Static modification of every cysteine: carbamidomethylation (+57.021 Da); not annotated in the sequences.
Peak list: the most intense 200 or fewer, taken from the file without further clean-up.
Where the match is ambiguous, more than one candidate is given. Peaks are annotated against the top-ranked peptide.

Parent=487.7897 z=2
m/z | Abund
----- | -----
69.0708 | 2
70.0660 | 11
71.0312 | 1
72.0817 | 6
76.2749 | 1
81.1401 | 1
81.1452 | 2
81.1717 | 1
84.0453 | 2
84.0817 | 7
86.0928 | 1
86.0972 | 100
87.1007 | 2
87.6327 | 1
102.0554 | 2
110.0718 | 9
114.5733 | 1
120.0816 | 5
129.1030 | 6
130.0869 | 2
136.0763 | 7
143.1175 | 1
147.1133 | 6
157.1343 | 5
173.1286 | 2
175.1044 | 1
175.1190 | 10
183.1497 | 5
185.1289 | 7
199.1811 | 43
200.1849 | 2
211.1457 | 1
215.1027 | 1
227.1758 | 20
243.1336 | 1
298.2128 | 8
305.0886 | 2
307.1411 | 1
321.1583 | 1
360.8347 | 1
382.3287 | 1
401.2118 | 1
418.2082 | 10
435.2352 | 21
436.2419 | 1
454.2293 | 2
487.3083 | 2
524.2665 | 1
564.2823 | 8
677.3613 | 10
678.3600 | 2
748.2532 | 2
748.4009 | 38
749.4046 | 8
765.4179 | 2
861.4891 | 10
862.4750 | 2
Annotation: 175.1190 = y_1+ +R | 435.2352 = y_3+ +PY | 564.2823 = y_4+ +E | 677.3613 = y_5+ +L | 748.4009 = y_6+ +A | 861.4891 = y_7+ +L | 227.1758 = b_2+ +IL | 298.2128 = b_3+ +A | 321.1583 = y_2-NH3+ | 418.2082 = y_3-NH3+ | 199.1811 = a_2+ | 157.1343 = internal LA-CO | 185.1289 = internal LA | 243.1336 = internal LE | 70.0660 = immonium P | 84.0453 = immonium E-H2O | 86.0972 = immonium L/I | 102.0554 = immonium E | 136.0763 = immonium Y | 87.1007 = immonium L/I isotope | 200.1849 = a_2+ isotope | 436.2419 = y_3+ isotope | 678.3600 = y_5+ isotope | 749.4046 = y_6+ isotope
Leading candidate: ILALEPYR (0.99)
Chemical formula: C46H75N11O12; Intensity explained: 80%; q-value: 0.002; From protein: histidinol-phosphate transaminase (SMACR_00990, A0A8S8ZLS9); Observed mass: 973.565 Da; Termini: one end was not made by the enzyme; Stretches of unproven order: P6-Y7

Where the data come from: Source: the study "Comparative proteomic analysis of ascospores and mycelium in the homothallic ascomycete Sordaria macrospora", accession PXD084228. This one is from Sordaria macrospora. The study compares the proteomes of wild-type Sordaria macrospora sexual spores (ascospores) and vegetative mycelium to understand spore stress resistance. Three biological replicates per stage were analysed by label-free quantitative LC-MS after gel fractionation of each sample. Sample details: genotype: wild type; medium: SWG medium. Digestion protease: trypsin. Data were collected with HCD fragmentation on Q Exactive HF.